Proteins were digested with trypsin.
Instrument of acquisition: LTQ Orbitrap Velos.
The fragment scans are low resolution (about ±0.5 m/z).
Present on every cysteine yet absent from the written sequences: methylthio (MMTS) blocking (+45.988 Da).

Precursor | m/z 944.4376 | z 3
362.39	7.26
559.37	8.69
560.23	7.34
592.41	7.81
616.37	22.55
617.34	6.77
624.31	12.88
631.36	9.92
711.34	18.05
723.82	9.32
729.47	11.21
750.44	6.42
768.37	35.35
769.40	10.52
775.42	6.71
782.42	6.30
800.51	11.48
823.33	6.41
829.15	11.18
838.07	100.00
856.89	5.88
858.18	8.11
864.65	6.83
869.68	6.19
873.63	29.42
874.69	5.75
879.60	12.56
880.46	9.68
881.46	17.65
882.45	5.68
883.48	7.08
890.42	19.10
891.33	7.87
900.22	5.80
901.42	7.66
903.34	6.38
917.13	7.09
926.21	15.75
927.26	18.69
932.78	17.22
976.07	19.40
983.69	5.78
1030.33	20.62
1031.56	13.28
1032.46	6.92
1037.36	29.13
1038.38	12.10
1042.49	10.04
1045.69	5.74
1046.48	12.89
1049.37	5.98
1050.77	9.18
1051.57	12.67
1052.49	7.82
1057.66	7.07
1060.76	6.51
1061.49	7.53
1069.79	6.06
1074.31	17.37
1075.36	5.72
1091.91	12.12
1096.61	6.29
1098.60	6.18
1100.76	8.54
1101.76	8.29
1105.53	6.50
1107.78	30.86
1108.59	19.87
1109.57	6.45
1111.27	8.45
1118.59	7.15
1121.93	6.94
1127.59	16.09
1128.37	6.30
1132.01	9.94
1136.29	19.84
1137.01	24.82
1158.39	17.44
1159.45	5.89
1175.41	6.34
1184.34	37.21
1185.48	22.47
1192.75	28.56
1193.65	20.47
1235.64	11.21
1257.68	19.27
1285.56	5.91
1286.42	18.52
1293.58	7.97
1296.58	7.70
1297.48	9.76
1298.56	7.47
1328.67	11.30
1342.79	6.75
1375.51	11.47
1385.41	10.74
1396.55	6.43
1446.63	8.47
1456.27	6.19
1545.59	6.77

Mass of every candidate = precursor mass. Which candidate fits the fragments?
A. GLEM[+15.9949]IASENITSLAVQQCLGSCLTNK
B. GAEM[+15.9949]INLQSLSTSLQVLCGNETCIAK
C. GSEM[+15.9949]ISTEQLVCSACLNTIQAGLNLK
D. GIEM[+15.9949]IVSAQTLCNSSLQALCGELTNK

GLEM[+15.9949]IASENITSLAVQQCLGSCLTNK, listed as A.

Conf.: high, 99%
Fragment assignments: 624.31: y5; 711.34: y6 +S; 768.37: y7 +G; 881.46: y8 +L; 1030.33: y9 +C; 1158.39: y10 +Q; 1286.42: y11 +Q; 1385.41: y12 +V; 879.60: y16^2; 1137.01: y21^2; 631.36: b6; 1074.31: b10; 1175.41: b11 +T; 1375.51: b13 +SL; 1446.63: b14 +A; 723.82: b14^2; 1545.59: b15 +V; 901.42: b17^2 +QQ; 976.07: b18^2 +C; 1235.64: b23^2; 1257.68: y23-18^2; 1046.48: a10; 1184.34: y22-18^2 or y22-17^2; 769.40: y7+i; 882.45: y8+i; 1075.36: b10+i; 1159.45: y10+i